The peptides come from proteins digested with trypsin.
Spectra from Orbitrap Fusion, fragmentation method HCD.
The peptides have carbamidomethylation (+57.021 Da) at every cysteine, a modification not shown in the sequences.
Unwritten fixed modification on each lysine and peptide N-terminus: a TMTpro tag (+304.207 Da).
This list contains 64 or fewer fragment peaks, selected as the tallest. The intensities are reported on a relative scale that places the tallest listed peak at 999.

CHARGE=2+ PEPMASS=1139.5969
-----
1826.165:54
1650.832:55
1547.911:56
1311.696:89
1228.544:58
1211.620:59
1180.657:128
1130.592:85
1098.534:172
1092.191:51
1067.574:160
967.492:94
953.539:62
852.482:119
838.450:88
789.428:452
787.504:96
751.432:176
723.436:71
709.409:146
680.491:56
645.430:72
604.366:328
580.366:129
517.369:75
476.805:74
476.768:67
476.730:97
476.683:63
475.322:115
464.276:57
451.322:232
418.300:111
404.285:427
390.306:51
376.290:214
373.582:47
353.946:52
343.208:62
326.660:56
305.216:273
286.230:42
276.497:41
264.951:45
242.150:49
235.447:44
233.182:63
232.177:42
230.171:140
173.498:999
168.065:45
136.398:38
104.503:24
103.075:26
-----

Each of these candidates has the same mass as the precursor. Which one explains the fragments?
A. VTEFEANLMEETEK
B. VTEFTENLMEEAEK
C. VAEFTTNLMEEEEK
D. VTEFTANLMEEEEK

VAEFTTNLMEEEEK (C).

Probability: 0.99
Annotation: 404.29 b1, 604.37 b3, 305.22 intact tag, 451.32 y1, 376.29 a1, 751.43 b4, 1098.53 y6, 1067.57 b7, 709.41 y3, 580.37 y2, 1180.66 b8, 852.48 b5, 475.32 b2, 967.49 y5, 1311.70 b9, 838.45 y4, 1130.59 prec-H2O²⁺, 723.44 a4, 953.54 b6, 1211.62 y7